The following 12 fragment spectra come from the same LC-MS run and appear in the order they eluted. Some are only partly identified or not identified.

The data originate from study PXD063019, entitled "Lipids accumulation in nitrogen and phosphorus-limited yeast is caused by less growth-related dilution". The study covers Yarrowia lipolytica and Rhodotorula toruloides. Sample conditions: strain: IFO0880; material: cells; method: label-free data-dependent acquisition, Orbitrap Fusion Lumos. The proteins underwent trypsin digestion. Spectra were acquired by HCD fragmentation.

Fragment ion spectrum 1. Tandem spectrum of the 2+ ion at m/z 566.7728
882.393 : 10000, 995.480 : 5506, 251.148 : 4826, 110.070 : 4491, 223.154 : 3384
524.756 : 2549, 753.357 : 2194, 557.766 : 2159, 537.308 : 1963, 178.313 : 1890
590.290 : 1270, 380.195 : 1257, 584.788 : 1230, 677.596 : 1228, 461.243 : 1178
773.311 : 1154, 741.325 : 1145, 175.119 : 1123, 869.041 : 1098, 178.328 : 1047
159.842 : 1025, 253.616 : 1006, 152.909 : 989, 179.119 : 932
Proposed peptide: HLEYETANR, very high
Mass error: +0.1 ppm; Termini: one end was not made by the enzyme
Ions assigned:
175.119: y1+
461.243: y4+
590.290: y5+
753.357: y6+
882.393: y7+
995.480: y8+
251.148: b2+
380.195: b3+
223.154: a2+
557.766: precursor-H2O++
110.070: imm H

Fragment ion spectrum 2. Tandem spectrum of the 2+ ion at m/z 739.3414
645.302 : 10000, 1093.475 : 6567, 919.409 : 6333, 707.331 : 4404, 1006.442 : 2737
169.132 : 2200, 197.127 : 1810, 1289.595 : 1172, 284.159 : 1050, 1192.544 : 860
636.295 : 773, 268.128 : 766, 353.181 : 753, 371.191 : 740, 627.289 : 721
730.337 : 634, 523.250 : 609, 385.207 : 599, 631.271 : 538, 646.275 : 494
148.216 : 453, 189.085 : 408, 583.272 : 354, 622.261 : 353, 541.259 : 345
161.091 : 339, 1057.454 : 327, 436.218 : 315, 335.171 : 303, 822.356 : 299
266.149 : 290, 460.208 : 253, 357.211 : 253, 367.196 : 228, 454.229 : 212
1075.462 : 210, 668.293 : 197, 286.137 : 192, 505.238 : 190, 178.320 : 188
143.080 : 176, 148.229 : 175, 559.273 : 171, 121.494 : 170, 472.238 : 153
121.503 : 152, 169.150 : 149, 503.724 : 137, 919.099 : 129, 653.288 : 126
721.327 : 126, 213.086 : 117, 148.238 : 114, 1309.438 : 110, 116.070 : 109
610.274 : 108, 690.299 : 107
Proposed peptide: STPVSSPDPSSSSSR, very high
Mass error: -0.7 ppm; Protein: Bi-functional protein secreted alpha-amylase/dextrinase (AAT19DRAFT_8903, A0A2T0AII7); Location: 32-46; Organism: Rhodotorula toruloides; Termini: one end was not made by the enzyme
Ions assigned:
436.218: y4+
523.250: y5+
610.274: y6+
707.331: y7+
822.356: y8+
919.409: y9+
460.208: y9++
1006.442: y10+
503.724: y10++
1093.475: y11+
1192.544: y12+
1289.595: y13+
645.302: y13++
189.085: b2+
286.137: b3+
385.207: b4+
472.238: b5+
559.273: b6+
505.238: y5-H2O+
690.299: y7-NH3+
1075.462: y11-H2O+
636.295: y13-H2O++
268.128: b3-H2O+
367.196: b4-H2O+
454.229: b5-H2O+
541.259: b6-H2O+
161.091: a2+
357.211: a4+
730.337: precursor-H2O++
169.132: internal-PV-CO
197.127: internal-PV
213.086: internal-PD
266.149: internal-PVS-H2O
284.159: internal-PVS
371.191: internal-PVSS
583.272: internal-PVSSPD

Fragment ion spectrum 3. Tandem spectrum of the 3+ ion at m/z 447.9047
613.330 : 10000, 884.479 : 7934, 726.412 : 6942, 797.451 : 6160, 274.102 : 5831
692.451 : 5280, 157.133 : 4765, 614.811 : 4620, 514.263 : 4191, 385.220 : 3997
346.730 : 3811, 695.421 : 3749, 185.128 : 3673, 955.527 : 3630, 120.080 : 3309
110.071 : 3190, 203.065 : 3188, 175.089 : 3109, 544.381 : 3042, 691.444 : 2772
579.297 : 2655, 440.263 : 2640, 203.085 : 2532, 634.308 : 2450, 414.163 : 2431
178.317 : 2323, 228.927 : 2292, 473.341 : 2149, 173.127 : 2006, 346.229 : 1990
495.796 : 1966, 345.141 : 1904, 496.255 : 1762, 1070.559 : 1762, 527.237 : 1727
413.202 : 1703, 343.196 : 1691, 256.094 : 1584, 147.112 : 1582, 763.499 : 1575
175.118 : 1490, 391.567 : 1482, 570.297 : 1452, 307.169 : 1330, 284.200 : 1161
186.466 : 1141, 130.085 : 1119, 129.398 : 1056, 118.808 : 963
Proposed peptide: IASDASAIVEHTK, very high
Mass error: -1.0 ppm; Termini: one end was not made by the enzyme
Ions assigned:
147.112: y1+
385.220: y3+
514.263: y4+
613.330: y5+
307.169: y5++
726.412: y6+
797.451: y7+
884.479: y8+
955.527: y9+
1070.559: y10+
579.297: y11++
614.811: y12++
185.128: b2+
130.085: y1-NH3+
496.255: y4-H2O+
570.297: y11-H2O++
527.237: b6-H2O+
157.133: a2+
203.065: internal-SD
256.094: internal-ASD-H2O
274.102: internal-ASD
343.196: internal-ASAI
345.141: internal-ASDA
110.071: imm H

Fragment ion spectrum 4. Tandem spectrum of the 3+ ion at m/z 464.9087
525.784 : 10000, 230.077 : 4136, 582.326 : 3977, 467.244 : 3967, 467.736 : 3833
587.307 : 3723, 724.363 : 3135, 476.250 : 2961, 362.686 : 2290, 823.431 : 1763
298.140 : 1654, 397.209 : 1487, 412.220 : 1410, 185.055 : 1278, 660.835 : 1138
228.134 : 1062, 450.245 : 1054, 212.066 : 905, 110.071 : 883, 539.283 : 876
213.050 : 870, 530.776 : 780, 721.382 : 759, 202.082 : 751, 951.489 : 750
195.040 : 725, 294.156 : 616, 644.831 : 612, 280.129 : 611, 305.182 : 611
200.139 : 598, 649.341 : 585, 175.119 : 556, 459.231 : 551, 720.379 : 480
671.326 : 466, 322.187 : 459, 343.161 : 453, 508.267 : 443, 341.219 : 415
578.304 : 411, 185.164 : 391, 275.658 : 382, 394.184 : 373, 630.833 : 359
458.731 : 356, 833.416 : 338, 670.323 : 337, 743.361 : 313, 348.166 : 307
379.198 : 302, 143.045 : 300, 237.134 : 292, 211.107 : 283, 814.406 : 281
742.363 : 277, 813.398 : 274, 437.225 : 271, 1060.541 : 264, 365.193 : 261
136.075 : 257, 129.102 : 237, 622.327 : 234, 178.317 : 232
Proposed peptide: DNIVQVHHQFR, very high
Mass error: -1.1 ppm; Termini: one end was not made by the enzyme
Ions assigned:
175.119: y1+
322.187: y2+
450.245: y3+
587.307: y4+
294.156: y4++
724.363: y5+
362.686: y5++
823.431: y6+
412.220: y6++
951.489: y7+
476.250: y7++
525.784: y8++
582.326: y9++
230.077: b2+
343.161: b3+
467.736: y7-NH3++
630.833: y10-NH3++
212.066: b2-H2O+
213.050: b2-NH3+
202.082: a2+
459.231: precursor-NH3+++
200.139: internal-NI-CO
228.134: internal-NI
237.134: internal-VH
341.219: internal-IVQ
365.193: internal-QVH
110.071: imm H

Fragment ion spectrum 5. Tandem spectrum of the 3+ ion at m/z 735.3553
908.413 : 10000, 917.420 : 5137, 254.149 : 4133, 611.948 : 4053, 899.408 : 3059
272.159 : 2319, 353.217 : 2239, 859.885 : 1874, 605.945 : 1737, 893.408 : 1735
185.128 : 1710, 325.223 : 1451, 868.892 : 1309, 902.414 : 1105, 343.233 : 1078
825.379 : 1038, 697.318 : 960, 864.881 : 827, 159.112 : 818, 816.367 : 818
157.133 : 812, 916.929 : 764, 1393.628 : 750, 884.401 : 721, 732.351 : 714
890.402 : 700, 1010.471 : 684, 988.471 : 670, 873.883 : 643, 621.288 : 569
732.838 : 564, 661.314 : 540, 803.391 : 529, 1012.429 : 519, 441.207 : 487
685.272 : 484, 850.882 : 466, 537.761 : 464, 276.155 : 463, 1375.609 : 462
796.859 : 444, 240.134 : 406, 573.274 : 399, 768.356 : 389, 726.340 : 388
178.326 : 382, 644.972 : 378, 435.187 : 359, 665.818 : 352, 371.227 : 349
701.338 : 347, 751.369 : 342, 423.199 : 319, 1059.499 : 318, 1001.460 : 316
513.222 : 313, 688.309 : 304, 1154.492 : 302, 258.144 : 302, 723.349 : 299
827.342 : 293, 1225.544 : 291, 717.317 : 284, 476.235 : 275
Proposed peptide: no reliable match

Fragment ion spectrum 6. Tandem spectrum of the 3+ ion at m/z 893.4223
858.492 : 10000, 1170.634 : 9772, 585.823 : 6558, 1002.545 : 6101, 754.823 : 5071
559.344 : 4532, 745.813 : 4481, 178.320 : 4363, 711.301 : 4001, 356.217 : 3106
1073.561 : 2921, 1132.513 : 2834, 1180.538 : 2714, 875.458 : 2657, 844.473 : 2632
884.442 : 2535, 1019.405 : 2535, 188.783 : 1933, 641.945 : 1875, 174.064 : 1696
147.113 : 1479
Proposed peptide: SPDHSSH[+15.9949]SPALSSDSPAGSPTTPTLTK, very low or SPDH[+15.9949]SSHSPALSSDSPAGSPTTPTLTK, very low
The site of the modification is ambiguous.
Ions assigned, taking the likeliest candidate:
147.113: y1+
559.344: y5+
858.492: y8+
1002.545: y10+
1170.634: y12+
585.823: y12++
1132.513: b11+
711.301: b14++
754.823: b15++
745.813: b15-H2O++

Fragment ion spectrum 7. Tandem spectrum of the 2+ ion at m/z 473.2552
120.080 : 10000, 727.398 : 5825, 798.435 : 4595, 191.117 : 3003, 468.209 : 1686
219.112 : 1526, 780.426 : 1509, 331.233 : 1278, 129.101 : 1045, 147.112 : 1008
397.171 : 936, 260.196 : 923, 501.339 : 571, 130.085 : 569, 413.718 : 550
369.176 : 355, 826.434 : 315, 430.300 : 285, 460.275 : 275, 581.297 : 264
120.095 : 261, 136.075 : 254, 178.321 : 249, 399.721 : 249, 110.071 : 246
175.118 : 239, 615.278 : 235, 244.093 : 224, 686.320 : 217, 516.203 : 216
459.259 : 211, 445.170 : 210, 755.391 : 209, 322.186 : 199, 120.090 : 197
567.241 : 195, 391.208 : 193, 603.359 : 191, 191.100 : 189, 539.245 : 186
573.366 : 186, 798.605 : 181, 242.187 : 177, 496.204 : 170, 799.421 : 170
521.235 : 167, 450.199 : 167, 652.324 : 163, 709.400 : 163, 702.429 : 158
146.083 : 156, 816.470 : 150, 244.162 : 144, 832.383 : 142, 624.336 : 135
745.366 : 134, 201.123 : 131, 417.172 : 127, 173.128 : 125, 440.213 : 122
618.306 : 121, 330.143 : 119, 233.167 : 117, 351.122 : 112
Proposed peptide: FAE[-18.0106]DAVALK, low or FAED[-18.0106]AVALK, very low
The site of the modification is ambiguous.
Ions assigned, taking the likeliest candidate:
147.112: y1+
260.196: y2+
331.233: y3+
430.300: y4+
501.339: y5+
727.398: y7+
798.435: y8+
399.721: y8++
219.112: b2+
330.143: b3+
445.170: b4+
516.203: b5+
615.278: b6+
686.320: b7+
129.101: y1-H2O+
130.085: y1-NH3+
242.187: y2-H2O+
780.426: y8-H2O+
391.208: y8-NH3++
191.117: a2+
417.172: a4+
397.171: internal-E[-18.0106]DAV
120.080: imm F

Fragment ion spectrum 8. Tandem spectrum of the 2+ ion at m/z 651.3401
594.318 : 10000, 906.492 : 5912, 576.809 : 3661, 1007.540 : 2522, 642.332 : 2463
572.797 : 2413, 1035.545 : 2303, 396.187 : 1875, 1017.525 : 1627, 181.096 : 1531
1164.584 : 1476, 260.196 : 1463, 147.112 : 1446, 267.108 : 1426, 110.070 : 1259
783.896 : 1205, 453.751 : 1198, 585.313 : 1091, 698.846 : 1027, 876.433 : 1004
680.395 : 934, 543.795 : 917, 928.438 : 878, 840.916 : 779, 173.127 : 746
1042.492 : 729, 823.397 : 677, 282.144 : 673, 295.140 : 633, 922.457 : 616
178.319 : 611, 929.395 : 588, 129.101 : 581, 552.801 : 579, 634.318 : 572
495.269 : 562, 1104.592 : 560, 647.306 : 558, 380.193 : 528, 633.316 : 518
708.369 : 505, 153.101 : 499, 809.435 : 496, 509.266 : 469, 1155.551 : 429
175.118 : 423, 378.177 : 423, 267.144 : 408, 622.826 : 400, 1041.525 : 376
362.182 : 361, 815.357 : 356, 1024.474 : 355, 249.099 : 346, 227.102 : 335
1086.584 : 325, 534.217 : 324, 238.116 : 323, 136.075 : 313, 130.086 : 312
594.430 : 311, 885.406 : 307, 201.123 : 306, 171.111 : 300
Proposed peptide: GGT[-18.0106]PTPESGYIIK, high
Mass error: -0.5 ppm
Ions assigned:
147.112: y1+
260.196: y2+
680.395: y6+
809.435: y7+
906.492: y8+
453.751: y8++
1007.540: y9+
1104.592: y10+
552.801: y10++
594.318: y11++
622.826: y12++
295.140: b4+
396.187: b5+
929.395: b10+
1042.492: b11+
1155.551: b12+
129.101: y1-H2O+
130.086: y1-NH3+
495.269: y9-H2O++
1086.584: y10-H2O+
543.795: y10-H2O++
585.313: y11-H2O++
378.177: b5-H2O+
1024.474: b11-H2O+
267.144: a4+
642.332: precursor-H2O++
153.101: internal-T[-18.0106]P-CO
181.096: internal-T[-18.0106]P
227.102: internal-PE
238.116: internal-GT[-18.0106]P
282.144: internal-T[-18.0106]PT
534.217: internal-PESGY
647.306: internal-PESGYI
136.075: imm Y

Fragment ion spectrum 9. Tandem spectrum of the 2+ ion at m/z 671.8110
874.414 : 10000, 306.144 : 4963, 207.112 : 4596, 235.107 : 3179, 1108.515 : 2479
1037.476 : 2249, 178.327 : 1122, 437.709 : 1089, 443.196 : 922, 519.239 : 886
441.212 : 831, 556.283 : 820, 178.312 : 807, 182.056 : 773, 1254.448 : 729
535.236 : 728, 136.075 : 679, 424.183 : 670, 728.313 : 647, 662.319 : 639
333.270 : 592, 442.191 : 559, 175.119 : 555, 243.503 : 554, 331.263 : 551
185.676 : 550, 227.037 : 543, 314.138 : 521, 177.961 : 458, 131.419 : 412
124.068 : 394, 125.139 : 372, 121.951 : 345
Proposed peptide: SFAYPLEGSDEK, high
Mass error: -1.1 ppm; Termini: one end was not made by the enzyme
Ions assigned:
535.236: y5+
874.414: y8+
437.709: y8++
1037.476: y9+
519.239: y9++
1108.515: y10+
235.107: b2+
306.144: b3+
207.112: a2+
136.075: imm Y

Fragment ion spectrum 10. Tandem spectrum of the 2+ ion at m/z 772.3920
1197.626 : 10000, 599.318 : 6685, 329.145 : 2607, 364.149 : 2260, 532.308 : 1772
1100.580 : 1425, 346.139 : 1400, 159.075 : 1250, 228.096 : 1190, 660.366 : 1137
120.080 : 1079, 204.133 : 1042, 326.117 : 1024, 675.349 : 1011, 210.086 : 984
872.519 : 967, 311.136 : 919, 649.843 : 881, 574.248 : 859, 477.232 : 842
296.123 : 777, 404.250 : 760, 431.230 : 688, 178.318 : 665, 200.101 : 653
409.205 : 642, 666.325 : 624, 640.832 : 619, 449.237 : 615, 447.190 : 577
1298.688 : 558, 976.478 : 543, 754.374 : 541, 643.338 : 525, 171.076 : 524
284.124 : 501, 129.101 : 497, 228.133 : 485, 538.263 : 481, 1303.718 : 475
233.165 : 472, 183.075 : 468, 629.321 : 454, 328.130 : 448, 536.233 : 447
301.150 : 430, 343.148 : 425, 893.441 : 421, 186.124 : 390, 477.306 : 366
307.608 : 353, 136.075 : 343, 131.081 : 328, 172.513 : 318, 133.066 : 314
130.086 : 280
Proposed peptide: ASSTPC[+125.0477]VLQGASIGK, very high
Mass error: -1.1 ppm; Termini: one end was not made by the enzyme
Ions assigned:
204.133: y2+
404.250: y4+
532.308: y6+
660.366: y7+
872.519: y9+
1100.580: y10+
1197.626: y11+
599.318: y11++
1298.688: y12+
649.843: y12++
159.075: b2+
129.101: y1-H2O+
130.086: y1-NH3+
186.124: y2-H2O+
643.338: y7-NH3+
640.832: y12-H2O++
228.096: b3-H2O+
329.145: b4-H2O+
131.081: a2+
326.117: internal-PC[+125.0477]
328.130: internal-C[+125.0477]V
666.325: internal-PC[+125.0477]VLQ

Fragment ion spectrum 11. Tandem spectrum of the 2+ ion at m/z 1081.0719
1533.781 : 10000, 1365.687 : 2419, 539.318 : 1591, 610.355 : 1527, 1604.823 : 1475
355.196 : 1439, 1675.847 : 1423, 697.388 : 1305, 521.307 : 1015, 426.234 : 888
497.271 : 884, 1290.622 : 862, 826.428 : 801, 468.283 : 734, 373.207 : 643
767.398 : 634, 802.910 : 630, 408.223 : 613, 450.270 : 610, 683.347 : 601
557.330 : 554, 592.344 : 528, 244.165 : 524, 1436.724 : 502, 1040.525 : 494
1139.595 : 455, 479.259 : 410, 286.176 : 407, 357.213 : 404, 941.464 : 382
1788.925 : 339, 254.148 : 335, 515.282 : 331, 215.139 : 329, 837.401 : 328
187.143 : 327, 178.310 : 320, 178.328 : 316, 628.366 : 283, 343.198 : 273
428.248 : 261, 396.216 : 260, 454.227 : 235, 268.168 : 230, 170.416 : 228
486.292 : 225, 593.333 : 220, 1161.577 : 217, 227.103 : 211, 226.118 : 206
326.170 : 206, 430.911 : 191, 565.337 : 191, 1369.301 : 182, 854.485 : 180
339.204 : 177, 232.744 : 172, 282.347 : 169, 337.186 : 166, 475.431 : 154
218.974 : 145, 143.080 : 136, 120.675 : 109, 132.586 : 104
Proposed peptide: TLASIAAPAPEVVDEPQ[+0.9840]VQPK, moderate or TLASIAAPAPEVVDEPQVQ[+0.9840]PK, very low
The site of the modification is ambiguous.
Ions assigned, taking the likeliest candidate:
244.165: y2+
697.388: y6+
826.428: y7+
941.464: y8+
1040.525: y9+
1139.595: y10+
1365.687: y12+
683.347: y12++
1436.724: y13+
1533.781: y14+
767.398: y14++
1604.823: y15+
802.910: y15++
1675.847: y16+
1788.925: y17+
215.139: b2+
286.176: b3+
373.207: b4+
486.292: b5+
557.330: b6+
628.366: b7+
268.168: b3-H2O+
355.196: b4-H2O+
468.283: b5-H2O+
539.318: b6-H2O+
610.355: b7-H2O+
187.143: a2+
143.080: internal-AA
226.118: internal-QP
227.103: internal-PE
326.170: internal-PEV
337.186: internal-APAP
343.198: internal-ASIA
454.227: internal-PQ[+0.9840]VQ

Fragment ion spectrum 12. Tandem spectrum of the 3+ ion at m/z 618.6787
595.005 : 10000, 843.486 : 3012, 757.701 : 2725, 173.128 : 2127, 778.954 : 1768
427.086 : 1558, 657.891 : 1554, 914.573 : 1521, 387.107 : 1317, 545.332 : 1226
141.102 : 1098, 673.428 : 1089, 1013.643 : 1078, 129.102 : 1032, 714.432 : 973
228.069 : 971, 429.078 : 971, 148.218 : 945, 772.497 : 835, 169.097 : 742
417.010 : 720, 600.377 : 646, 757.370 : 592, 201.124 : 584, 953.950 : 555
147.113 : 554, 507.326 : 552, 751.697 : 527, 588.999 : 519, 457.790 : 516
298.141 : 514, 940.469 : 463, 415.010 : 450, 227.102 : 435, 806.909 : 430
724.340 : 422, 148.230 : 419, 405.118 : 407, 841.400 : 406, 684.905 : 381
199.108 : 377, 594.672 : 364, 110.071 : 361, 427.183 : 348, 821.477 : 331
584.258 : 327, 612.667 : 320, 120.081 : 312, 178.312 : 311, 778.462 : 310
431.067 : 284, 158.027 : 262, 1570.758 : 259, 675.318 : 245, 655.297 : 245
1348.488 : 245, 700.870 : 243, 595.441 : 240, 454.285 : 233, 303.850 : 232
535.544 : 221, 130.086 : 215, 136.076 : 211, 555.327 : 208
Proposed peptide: APEQ[+0.9840]LDSVVAAVKPTSLK, very high
Mass error: -0.2 ppm
Ions assigned:
147.113: y1+
545.332: y5+
673.428: y6+
772.497: y7+
914.573: y9+
457.790: y9++
1013.643: y10+
507.326: y10++
600.377: y12++
657.891: y13++
714.432: y14++
778.954: y15++
595.005: y17+++
169.097: b2+
298.141: b3+
427.183: b4+
655.297: b6+
841.400: b8+
940.469: b9+
129.102: y1-H2O+
130.086: y1-NH3+
141.102: a2+
584.258: internal-PEQ[+0.9840]LD